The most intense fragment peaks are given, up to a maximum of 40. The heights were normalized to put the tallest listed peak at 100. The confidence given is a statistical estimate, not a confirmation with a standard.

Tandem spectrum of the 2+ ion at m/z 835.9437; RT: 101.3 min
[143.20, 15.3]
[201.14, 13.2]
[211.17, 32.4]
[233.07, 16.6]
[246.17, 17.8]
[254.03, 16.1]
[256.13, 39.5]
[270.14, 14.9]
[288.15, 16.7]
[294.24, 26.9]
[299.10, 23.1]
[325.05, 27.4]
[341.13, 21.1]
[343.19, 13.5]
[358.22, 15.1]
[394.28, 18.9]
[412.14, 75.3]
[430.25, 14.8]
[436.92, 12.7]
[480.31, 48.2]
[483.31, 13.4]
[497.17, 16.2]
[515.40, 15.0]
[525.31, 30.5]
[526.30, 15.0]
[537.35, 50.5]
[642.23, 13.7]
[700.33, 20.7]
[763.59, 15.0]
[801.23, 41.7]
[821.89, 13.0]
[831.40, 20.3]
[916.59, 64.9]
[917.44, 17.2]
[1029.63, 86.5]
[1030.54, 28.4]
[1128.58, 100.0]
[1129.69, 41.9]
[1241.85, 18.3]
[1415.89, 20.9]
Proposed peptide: AALSSIVLDTYGWFK, probability 99%
Calculated mass: 1669.8716 Da
Mass error: +0.8 ppm
Peak identities: 143.20 (b2), 256.13 (b3), 294.24 (y2), 325.05 (b4-H2O), 343.19 (b4), 412.14 (b5-H2O), 430.25 (b5), 480.31 (y3), 515.40 (a6 or y8++), 525.31 (b6-H2O), 537.35 (y4), 642.23 (b7), 700.33 (y5), 801.23 (y6), 916.59 (y7), 917.44 (y7 13C), 1029.63 (y8), 1030.54 (y8 13C), 1128.58 (y9), 1129.69 (y9 13C), 1241.85 (y10), 1415.89 (y12)

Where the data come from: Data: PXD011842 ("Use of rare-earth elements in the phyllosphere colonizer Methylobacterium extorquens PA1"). Source species: Methylorubrum extorquens PA1. Sample details: strain: PA1; material: bacterial cells. Proteolysis was carried out with trypsin. Spectra were recorded on Orbitrap Fusion using HCD fragmentation. The fragment scans are low resolution (about ±0.5 m/z).